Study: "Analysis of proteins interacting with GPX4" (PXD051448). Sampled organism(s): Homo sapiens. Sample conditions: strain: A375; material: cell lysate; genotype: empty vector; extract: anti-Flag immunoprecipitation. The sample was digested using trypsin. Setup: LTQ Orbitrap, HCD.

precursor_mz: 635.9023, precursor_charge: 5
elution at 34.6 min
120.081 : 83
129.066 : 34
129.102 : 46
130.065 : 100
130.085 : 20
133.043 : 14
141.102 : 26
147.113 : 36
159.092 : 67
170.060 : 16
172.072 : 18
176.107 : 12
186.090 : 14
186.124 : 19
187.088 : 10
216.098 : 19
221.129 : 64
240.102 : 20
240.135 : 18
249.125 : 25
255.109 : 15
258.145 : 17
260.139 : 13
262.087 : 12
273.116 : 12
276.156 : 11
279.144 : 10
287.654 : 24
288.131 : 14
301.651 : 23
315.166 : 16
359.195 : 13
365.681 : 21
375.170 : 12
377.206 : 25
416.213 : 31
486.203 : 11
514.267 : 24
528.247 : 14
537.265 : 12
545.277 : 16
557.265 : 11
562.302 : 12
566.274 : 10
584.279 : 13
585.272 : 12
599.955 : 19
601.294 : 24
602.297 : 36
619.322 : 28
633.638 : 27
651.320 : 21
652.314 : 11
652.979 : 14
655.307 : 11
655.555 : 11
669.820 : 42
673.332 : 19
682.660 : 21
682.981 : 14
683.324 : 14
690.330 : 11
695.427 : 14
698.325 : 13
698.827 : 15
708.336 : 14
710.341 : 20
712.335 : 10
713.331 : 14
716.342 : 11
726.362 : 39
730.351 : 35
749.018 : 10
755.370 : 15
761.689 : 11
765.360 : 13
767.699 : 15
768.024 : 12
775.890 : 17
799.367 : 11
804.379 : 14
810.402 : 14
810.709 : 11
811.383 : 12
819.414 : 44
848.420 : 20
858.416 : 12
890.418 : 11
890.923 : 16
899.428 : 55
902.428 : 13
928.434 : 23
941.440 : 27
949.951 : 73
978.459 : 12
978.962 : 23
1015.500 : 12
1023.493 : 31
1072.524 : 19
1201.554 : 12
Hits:
#1 [+57.0215]-KETWQQGNTFTC[+57.0215]SVLHEGLHNHHTEK (high, 90%)
Formula: C136H203N43O44S | Matched intensity: 60% | Measured neutral mass: 3174.475 Da | Residues whose order the peaks leave open: G7-N8
Fragment matches: imm F at 120.081; y_1-H2O at 129.102; y_1-NH3 at 130.085; imm C(cam) at 133.043; y_1 at 147.113; imm W at 159.092; internal GN at 172.072; b_1 at 186.124; internal NT at 216.098; y_4-NH3 2+ at 249.125; y_2-H2O at 258.145; internal TC[+57.0215] at 262.087; y_2 at 276.156; b_4 2+ at 301.651; b_2 at 315.166; y_3-H2O at 359.195; b_5 2+ at 365.681; y_3 at 377.206; b_3 at 416.213; y_4 at 514.267; y_9-NH3 2+ at 528.247; b_4-H2O at 584.279; b_4-NH3 at 585.272; y_15 3+ at 599.955; y_10 2+ at 601.294; b_4 at 602.297; y_16 3+ at 633.638; y_5 at 651.320; y_11 2+ at 669.820; y_17 3+ at 682.660; b_5-H2O at 712.335; b_5-NH3 at 713.331; y_18 3+ at 716.342; y_12 2+ at 726.362; b_5 at 730.351; y_6 at 765.360; y_13 2+ at 775.890; b_20 3+ at 804.379; y_14-H2O 2+ at 810.402; y_14 2+ at 819.414; b_6 at 858.416; y_15-H2O 2+ at 890.418; y_15-NH3 2+ at 890.923; y_15 2+ at 899.428; y_7 at 902.428; y_16-NH3 2+ at 941.440; y_16 2+ at 949.951; b_16-H2O 2+ at 978.962; y_8 at 1015.500; y_17 2+ at 1023.493; y_9 at 1072.524; y_10 at 1201.554